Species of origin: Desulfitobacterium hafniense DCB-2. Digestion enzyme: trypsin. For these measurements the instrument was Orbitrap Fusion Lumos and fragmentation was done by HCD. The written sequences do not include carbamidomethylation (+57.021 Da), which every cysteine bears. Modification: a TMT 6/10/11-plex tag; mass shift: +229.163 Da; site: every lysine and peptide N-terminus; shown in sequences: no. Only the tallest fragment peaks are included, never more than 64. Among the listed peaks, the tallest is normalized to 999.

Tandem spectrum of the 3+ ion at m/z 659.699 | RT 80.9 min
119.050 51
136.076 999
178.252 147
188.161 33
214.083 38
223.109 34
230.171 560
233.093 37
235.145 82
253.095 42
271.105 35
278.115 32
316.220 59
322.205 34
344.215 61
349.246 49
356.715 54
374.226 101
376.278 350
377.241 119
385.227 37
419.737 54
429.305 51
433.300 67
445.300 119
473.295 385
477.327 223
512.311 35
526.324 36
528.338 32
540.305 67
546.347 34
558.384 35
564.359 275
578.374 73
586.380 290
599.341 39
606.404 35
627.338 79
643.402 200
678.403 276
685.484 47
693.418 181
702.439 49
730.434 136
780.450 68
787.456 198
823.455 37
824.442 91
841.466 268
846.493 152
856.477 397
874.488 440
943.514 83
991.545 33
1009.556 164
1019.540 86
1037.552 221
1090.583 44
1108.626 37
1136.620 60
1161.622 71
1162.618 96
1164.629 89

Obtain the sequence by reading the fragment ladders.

Neutral precursor mass: 1976.075 Da, from m/z 659.699 at charge 3+.

y series, C-terminal residue first, counted from water plus a proton (19.018):
y1 376.278: +357.260 = K(+229.16)
y2 477.327: +101.049 = T
y3 564.359: +87.032 = S
y4 678.403: +114.044 = N
y5 841.466: +163.063 = Y
From the final y ion to the whole peptide (MH+): 1135.62 = a gap (residues unknown)

b series, read from the N-terminus, beginning at a proton (1.007):
b2 374.226: +373.219 = possibly G + S, after taking off the terminal +229.16
b3 473.295: +99.069 = V
b4 586.380: +113.085 = L/I
b5 643.402: +57.022 = G
b6 730.434: +87.032 = S
b7 787.456: +57.022 = G
b8 874.488: +87.032 = S
b9 1037.552: +163.064 = Y
b10 1136.620: +99.068 = V

From these steps alone: (373.219 Da)VLGSGSYVYNSTK. Mass does not tell L from I, so L stands for either.

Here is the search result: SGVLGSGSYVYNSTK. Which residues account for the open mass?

- [+229.1629]-SG: calculated 373.216, observed 373.219
Whole peptide: calculated 1976.062 Da, measured 1976.075.

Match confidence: 99%
Interpreted peaks:
136.076 → imm Y
230.171 → whole tag
278.115 → internal YN
374.226 → b2+
376.278 → y1+
445.300 → a3+
473.295 → b3+
477.327 → y2+
546.347 → y3-H2O+
558.384 → a4+
564.359 → y3+
586.380 → b4+
643.402 → b5+
678.403 → y4+
702.439 → a6+
730.434 → b6+
787.456 → b7+
823.455 → y5-H2O+
824.442 → y5-NH3+
841.466 → y5+
846.493 → a8+
856.477 → b8-H2O+
874.488 → b8+
1009.556 → a9+
1019.540 → b9-H2O+
1037.552 → b9+
1108.626 → a10+
1136.620 → b10+